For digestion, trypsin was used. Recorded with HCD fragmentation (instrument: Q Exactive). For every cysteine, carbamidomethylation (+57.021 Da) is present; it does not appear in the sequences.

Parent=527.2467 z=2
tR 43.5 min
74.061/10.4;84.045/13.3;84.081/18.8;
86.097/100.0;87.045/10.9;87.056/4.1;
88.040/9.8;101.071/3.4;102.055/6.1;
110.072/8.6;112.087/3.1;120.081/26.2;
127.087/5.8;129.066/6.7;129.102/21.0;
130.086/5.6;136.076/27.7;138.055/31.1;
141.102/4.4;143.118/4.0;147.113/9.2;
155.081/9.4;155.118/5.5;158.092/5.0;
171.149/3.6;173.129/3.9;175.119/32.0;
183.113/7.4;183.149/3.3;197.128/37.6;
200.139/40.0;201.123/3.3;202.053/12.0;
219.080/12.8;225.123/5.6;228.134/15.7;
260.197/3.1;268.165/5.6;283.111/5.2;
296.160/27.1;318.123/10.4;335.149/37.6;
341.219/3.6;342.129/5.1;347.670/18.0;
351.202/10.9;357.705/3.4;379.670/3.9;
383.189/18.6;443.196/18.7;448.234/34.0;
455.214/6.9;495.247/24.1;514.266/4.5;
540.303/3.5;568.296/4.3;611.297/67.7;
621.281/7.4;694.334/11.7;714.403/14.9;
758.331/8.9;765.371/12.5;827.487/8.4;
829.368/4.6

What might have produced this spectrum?
[Gln->pyro-Glu]-QIAM[Oxidation]YLCR - confident

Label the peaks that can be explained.
84.045 = a1; 86.097 = immonium L/I; 101.071 = immonium Q; 112.087 = immonium R-NH3; 136.076 = immonium Y; 158.092 = y1-NH3; 175.119 = y1; 197.128 = a2; 219.080 = AM[Oxidation] internal; 225.123 = b2; 268.165 = a3; 296.160 = b3; 318.123 = y2-NH3; 335.149 = y2; 347.670 = y5-CH4SO++; 379.670 = y5++; 443.196 = b4; 448.234 = y3; 495.247 = prec-CH4SO++; 611.297 = y4; 694.334 = y5-CH4SO; 758.331 = y5; 765.371 = y6-CH4SO; 829.368 = y6

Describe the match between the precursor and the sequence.
The calculated m/z equals 527.2464; accordingly, the error equals +0.5 ppm.

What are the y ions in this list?
y1, y2, y3, y4, y5 and y6.

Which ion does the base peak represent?
m/z 86.097: immonium L/I, the immonium ion of leucine or isoleucine.